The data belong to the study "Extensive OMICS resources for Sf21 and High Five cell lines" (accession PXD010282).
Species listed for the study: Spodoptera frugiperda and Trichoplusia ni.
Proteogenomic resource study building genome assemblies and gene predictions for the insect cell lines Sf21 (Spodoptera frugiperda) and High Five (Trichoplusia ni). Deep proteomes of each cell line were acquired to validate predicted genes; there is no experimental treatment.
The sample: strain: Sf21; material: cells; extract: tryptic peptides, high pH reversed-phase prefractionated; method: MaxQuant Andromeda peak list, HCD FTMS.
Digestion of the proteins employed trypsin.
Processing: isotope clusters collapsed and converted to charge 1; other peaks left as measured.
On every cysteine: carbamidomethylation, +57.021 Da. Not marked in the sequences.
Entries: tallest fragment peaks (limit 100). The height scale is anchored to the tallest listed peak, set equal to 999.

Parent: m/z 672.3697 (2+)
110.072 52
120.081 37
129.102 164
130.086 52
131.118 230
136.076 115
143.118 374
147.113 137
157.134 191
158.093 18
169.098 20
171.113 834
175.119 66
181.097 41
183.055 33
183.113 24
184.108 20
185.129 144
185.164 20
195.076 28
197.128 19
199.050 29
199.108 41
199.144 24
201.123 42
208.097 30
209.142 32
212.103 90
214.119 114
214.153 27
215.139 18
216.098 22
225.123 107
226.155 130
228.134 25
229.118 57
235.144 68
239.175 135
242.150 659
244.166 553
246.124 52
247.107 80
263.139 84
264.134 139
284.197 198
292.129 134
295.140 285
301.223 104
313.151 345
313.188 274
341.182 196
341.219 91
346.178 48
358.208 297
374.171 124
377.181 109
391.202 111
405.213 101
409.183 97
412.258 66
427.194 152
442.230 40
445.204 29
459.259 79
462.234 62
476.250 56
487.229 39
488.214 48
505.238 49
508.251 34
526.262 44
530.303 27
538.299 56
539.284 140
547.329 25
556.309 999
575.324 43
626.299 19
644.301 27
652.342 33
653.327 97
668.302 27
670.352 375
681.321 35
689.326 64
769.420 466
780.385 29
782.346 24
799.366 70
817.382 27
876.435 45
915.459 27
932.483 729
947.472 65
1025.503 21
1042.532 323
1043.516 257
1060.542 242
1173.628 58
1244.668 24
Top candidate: VAIQYVNPTNPK (prob. 99%)
Monoisotopic mass: 1342.7245 Da | Precursor error: +0.3 ppm | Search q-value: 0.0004
Annotation:
556.309	y5
171.113	b2
932.483	y8
242.150	internal-IQ
244.166	y2
769.420	y7
670.352	y6
143.118	a2
313.151	internal-NPT
1042.532	y9-H2O
358.208	y3
295.140	internal-NPT-H2O
313.188	internal-AIQ
1043.516	y9-NH3
1060.542	y9
284.197	b3
341.182	y3-NH3
157.134	internal-AI-CO
129.102	y1-H2O
427.194	internal-NPTN
185.129	internal-AI
539.284	y5-NH3
264.134	internal-QY-CO
147.113	y1
292.129	internal-QY
226.155	y2-H2O
136.076	immonium Y
214.119	internal-VN
377.181	internal-YVN
405.213	internal-IQY
653.327	y6-NH3
212.103	internal-NP
263.139	internal-YV
459.259	y4
235.144	internal-YV-CO
412.258	b4
1173.628	y10
538.299	y5-H2O
476.250	internal-AIQY
130.086	y1-NH3
505.238	internal-QYVN
575.324	b5
199.108	internal-PT
181.097	internal-PT-H2O
442.230	y4-NH3
652.342	y6-H2O
915.459	y8-NH3
214.153	internal-IQ-CO
1244.668	y11
216.098	internal-TN
184.108	internal-NP-CO